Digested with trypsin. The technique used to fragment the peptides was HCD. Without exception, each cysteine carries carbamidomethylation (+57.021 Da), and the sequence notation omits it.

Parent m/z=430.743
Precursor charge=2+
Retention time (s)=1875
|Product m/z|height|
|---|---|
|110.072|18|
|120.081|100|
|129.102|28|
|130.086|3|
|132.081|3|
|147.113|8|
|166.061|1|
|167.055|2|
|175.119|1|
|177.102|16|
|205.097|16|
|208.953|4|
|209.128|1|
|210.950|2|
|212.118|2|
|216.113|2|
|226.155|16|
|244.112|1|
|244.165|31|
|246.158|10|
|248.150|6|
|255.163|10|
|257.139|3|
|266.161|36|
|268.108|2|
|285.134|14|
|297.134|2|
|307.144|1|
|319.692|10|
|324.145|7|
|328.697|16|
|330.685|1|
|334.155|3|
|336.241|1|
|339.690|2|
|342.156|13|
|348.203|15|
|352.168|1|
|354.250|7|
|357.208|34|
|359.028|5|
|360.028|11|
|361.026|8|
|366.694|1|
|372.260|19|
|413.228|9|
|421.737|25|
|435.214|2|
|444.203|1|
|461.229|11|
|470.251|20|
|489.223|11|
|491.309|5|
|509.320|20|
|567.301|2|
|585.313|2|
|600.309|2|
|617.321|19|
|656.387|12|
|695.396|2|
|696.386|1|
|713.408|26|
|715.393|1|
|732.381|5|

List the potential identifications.
FGFHKPK
Est. probability: 99%

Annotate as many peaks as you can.
imm H 110.07 | imm F 120.08 | y1-18 129.10 | y1-17 130.09 | y1 147.11 | a2 177.10 | b2 205.10 | y2-18 226.16 | y2 244.17 | y4^2 255.16 | internal FH-28 257.14 | internal HK 266.16 | internal FH 285.13 | y5^2 328.70 | b3-18 334.16 | internal GFH 342.16 | b3 352.17 | y3-18 354.25 | y6^2 357.21 | y3 372.26 | internal FHK 413.23 | precursor-18^2 421.74 | a4 461.23 | internal GFHK 470.25 | b4 489.22 | y4-18 491.31 | y4 509.32 | b5 617.32 | y5 656.39 | y6-17 696.39 | y6 713.41